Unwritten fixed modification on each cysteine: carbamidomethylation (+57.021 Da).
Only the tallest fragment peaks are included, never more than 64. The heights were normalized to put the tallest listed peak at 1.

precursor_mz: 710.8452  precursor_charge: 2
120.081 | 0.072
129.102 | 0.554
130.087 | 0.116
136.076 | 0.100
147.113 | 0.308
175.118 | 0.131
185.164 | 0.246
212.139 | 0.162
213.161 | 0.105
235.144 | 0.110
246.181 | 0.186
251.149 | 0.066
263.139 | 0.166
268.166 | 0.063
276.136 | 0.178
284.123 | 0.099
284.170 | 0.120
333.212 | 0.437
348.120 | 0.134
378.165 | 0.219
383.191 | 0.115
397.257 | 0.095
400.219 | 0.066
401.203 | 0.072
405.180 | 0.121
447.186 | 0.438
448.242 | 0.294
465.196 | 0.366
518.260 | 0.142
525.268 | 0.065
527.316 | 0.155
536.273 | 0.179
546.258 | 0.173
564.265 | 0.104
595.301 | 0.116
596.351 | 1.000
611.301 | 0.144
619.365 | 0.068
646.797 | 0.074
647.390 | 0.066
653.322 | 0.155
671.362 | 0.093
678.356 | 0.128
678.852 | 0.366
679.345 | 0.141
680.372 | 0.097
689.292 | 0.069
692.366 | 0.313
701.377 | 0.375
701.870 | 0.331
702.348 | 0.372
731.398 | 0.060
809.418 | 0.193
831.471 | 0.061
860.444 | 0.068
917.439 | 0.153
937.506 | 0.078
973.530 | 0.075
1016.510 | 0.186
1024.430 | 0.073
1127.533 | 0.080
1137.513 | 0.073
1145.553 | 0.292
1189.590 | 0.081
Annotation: 129.102 -> y1-H2O, 130.087 -> y1-NH3, 147.113 -> y1, 212.139 -> b2-CH4SO, 276.136 -> b2, 284.170 -> y2, 397.257 -> y3, 405.180 -> b3, 564.265 -> y9-H2O 2+, 917.439 -> y7, 1016.510 -> y8, 1024.430 -> b8, 1127.533 -> y9-H2O, 1137.513 -> b9, 1145.553 -> y9
Ranked matches:
#1 M(+15.99)KEVM(+31.99)LEDLHK - 0.85
Molecular formula: C59H101N15O21S2
Calculated monoisotopic mass: 1419.6738 Da
Mass error: +1.4 ppm
Measured neutral mass: 1419.676 Da

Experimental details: Protein cleavage by trypsin. Fragmented using HCD.